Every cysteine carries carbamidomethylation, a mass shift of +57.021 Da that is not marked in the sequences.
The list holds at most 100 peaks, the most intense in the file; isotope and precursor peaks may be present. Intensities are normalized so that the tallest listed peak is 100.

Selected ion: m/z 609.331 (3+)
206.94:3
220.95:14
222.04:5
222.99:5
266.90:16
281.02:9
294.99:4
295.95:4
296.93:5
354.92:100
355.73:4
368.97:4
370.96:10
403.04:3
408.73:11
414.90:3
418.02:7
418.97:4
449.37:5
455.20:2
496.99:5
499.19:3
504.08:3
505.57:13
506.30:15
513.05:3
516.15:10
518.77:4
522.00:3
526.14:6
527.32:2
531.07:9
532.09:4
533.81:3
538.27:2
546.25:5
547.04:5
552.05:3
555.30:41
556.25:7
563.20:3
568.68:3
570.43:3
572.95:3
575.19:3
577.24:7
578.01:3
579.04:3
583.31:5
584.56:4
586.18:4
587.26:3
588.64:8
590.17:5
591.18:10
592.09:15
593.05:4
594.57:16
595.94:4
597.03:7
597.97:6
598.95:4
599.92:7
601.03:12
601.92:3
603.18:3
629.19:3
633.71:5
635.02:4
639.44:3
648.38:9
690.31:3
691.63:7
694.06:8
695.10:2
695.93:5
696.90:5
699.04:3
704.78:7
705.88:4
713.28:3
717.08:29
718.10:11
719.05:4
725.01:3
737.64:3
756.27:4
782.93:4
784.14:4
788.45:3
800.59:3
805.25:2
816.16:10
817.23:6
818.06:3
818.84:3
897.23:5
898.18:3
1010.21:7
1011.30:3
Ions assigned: 418.02 y3 | 531.07 y4 | 717.08 y6 | 816.16 y7 | 408.73 y7^2+ | 897.23 b7 | 505.57 b8^2+ | 555.30 b9^2+ | 648.38 b11^2+ | 532.09 y4 iso1 | 718.10 y6 iso1 | 817.23 y7 iso1 | 898.18 b7 iso1
Peptide call: QIWNLELLVDAIDQR
Assignment confidence: 0.90
Molecular formula: C82H132N22O25 | Theoretical neutral mass: 1824.9734 Da | Backbone bonds with an ion: 5 of 14 | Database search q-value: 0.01 | Neutral mass: 1824.971 Da | Residues the ladder does not order: Q1-L7, D10-A11, D13-R15

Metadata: Cleaved with trypsin. Fragmentation by CID. Fragment m/z values are accurate only to about 0.5.